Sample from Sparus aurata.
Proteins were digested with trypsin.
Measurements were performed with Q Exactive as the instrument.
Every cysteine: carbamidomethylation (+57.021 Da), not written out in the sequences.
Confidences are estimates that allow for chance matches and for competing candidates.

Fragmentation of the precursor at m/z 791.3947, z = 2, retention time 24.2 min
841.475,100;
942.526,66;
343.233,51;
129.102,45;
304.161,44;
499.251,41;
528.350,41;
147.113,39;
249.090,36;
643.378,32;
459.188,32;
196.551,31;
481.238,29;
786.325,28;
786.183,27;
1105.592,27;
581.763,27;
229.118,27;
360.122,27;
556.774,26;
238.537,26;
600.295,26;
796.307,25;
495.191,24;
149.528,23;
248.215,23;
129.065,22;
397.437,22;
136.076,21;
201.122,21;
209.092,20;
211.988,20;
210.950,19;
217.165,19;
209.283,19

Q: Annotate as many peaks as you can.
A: y1+ +K = 147.11, y3+ +PV = 343.23, y5+ +GK = 528.35, y6+ +N[+0.9840] = 643.38, y8+ +PT = 841.48, y9+ +T = 942.53, y10+ +Y = 1105.59, b2+ +VE = 229.12, y1-H2O+ = 129.10, b4-H2O+ = 459.19, a2+ = 201.12, internal M[+15.9949]T = 249.09, internal PTN[+0.9840]GK = 499.25, imm Y = 136.08

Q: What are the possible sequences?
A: VEM[+15.9949]TYTPTN[+0.9840]GKPVK
Conf.: 99%

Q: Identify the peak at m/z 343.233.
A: mz=343.233; ion=y3+; description=the last 3 residues (PVK), charge 1+